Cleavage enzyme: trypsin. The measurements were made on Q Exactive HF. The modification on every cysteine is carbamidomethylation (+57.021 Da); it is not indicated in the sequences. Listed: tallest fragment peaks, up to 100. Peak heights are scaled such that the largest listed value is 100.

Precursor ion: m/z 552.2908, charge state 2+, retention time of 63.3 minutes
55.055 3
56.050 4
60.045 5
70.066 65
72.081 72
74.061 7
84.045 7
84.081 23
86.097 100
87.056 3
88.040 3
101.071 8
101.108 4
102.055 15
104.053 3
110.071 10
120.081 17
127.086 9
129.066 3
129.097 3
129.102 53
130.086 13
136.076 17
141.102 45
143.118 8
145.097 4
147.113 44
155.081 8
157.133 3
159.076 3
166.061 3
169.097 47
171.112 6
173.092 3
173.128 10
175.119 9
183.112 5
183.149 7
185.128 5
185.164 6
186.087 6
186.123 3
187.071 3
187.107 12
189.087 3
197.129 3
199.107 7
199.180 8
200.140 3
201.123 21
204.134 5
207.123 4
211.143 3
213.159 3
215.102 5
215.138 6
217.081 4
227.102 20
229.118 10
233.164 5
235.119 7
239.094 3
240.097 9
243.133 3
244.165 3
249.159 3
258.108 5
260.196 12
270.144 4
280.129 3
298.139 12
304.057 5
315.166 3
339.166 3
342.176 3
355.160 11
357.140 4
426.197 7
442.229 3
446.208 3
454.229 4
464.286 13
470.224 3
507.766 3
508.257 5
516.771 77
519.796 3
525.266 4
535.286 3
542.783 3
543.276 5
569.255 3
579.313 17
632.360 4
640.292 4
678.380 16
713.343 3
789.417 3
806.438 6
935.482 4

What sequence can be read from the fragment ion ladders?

At charge 2+, a precursor m/z of 552.2908 gives a neutral mass of 1102.567 Da.

Starting from water plus a proton (19.018), the y series reads from the C-terminus:
y1 147.113: +128.095 = K
y2 260.196: +113.083 = L/I
y4 464.286: +204.090 = a gap consistent with F + G
y5 579.313: +115.027 = D
y6 678.380: +99.067 = V
y7 806.438: +128.058 = Q
y8 935.482: +129.044 = E
Step from the last y ion to MH+: 168.09 = a gap consistent with A + P

b ladder, read from the N-terminal end, beginning with a proton (1.007):
b2 169.097: +168.090 = a gap consistent with A + P
b3 298.139: +129.042 = E
b4 426.197: +128.058 = Q
b5 525.266: +99.069 = V
b6 640.292: +115.026 = D

These singly charged ions give only part of the sequence: [168.090]EQVD[204.090]LK. Each L may be isoleucine.

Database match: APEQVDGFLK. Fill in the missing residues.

168.090: AP, 168.090 by calculation
204.090: GF, 204.090 by calculation
Whole peptide: calculated 1102.566 Da, measured 1102.567.

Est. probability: 0.99
Identified fragments:
70.07,imm P
72.08,imm V
84.05,imm E-18
84.08,imm K-17
86.10,imm L/I
88.04,imm D
101.07,imm Q
101.11,imm K
102.06,imm E
120.08,imm F
129.10,y1-18
130.09,y1-17
141.10,a2
147.11,y1
169.10,b2
187.11,internal VD-28
199.11,internal PE-28
215.10,internal VD
227.10,internal PE
240.10,internal EQ-18
258.11,internal EQ
260.20,y2
270.14,a3
280.13,b3-18
298.14,b3
355.16,internal PEQ
426.20,b4
454.23,internal PEQV
464.29,y4
507.77,y9-18^2+
508.26,y9-17^2+
516.77,y9^2+
525.27,b5
569.26,internal PEQVD
579.31,y5
640.29,b6
678.38,y6
789.42,y7-17
806.44,y7
935.48,y8